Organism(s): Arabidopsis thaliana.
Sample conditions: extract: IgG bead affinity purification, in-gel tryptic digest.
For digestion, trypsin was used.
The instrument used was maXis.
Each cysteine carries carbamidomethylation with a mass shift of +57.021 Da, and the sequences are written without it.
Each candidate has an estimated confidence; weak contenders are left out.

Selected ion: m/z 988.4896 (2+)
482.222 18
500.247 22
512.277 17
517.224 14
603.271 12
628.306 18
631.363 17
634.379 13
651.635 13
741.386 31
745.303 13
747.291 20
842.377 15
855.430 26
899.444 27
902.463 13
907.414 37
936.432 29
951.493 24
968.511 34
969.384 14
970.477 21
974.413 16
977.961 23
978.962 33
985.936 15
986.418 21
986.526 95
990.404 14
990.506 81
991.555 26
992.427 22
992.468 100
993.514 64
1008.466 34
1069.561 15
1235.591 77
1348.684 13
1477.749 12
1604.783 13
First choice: SGINQQINITGEM(+15.99)ANEIK, fairly confident, 90%
Mods: oxidation on M13 | Molecular formula: C81H138N24O31S | Monoisotopic mass: 1974.9681 Da | Precursor mass error: -1.7 ppm | Bonds covered: 7 of 17 | Measured neutral mass: 1974.965 Da
Identified fragments: 1235.591 is y11, 907.414 is y8, 1008.466 is y9, 968.511 is b9, 741.386 is b7, 855.430 is b8, 951.493 is b9-NH3, 500.247 is b5, 628.306 is b6, 1069.561 is b10, 1604.783 is y14, 1348.684 is y12